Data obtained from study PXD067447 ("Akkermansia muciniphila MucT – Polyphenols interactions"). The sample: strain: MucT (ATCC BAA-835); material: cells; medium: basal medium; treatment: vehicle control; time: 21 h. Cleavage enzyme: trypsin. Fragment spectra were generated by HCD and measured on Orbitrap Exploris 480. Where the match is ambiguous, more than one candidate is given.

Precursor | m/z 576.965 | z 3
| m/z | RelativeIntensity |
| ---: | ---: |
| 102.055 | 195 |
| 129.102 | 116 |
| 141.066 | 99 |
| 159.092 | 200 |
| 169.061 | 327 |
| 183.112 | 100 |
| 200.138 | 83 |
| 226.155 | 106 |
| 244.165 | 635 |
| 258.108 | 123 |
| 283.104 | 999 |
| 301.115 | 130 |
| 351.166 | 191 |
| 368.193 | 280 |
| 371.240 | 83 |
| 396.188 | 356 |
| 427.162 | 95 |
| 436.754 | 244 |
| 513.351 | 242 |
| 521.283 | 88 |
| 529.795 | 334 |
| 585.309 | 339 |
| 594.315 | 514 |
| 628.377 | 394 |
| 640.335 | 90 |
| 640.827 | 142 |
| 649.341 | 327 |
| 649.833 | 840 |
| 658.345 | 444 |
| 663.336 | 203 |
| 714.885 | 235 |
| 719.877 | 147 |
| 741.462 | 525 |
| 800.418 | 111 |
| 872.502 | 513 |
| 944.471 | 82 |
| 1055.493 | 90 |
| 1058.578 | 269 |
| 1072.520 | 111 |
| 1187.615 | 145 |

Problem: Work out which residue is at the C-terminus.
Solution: K = lysine.

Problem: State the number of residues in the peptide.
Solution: Its length is 14 residues.

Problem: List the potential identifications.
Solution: EGNLQEWMIDRIPK
Estimated confidence: confident

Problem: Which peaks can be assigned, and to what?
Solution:
244.17,y2+
513.35,y4+
628.38,y5+
741.46,y6+
872.50,y7+
436.75,y7++
1058.58,y8+
529.80,y8++
1187.62,y9+
594.32,y9++
658.35,y10++
714.89,y11++
800.42,y13++
301.12,b3+
129.10,y1-H2O+
226.16,y2-H2O+
521.28,y8-NH3++
585.31,y9-H2O++
649.34,y10-H2O++
649.83,y10-NH3++
169.06,b2-H2O+
283.10,b3-H2O+
396.19,b4-H2O+
102.06,a1+
258.11,QE internal
159.09,imm W

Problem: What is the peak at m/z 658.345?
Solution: m/z 658.345 is identified as y10++, representing the last 10 residues (QEWMIDRIPK), charge 2+.

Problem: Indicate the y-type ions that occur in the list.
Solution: y2, y4, y5, y6, y7, y8, y9, y10, y11 and y13.

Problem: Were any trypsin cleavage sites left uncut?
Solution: Yes, 1; the enzyme did not cut after R11.